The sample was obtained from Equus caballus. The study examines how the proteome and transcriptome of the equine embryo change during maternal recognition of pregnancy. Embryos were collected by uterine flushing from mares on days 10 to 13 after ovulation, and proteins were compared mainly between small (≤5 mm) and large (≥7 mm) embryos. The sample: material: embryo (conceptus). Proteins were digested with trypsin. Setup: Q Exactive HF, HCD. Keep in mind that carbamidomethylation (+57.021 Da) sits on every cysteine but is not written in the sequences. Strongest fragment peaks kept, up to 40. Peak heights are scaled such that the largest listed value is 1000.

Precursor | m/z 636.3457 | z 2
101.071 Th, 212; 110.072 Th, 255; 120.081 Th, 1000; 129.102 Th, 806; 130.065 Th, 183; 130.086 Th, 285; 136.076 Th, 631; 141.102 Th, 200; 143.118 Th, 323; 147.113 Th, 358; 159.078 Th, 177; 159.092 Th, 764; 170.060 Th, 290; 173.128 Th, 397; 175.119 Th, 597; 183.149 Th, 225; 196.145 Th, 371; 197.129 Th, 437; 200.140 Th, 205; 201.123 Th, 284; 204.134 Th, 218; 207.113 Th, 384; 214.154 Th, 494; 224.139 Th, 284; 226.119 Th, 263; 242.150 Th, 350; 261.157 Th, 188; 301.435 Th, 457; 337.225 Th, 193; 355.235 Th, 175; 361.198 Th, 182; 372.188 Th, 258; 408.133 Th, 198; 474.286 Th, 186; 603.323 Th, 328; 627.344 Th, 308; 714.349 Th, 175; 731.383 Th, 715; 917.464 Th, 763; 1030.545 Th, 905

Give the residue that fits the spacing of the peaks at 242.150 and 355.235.
That is a gap of 113.085, so it matches leucine or isoleucine (L/I) (residue mass 113.084).

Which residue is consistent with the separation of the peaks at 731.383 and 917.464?
Observed difference: 186.081. Matching residue: tryptophan (W). Residue mass: 186.079.

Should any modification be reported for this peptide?
Negative.

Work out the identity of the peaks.
1030.545 y7
159.092 Imm-W
917.464 y6
731.383 y5
175.119 y1
214.154 a2
242.150 b2
603.323 y4
627.344 precursor-18(2+)
224.139 b2-18
101.071 a1
337.225 b3-18
474.286 y3
361.198 y2
355.235 b3
714.349 y5-17

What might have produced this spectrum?
QLLWQELWR (99%)

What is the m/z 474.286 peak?
m/z 474.286 corresponds to y3, i.e. the last 3 residues (LWR), charge 1+.

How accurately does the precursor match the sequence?
Calculated m/z: 636.3484; error: -4.2 ppm.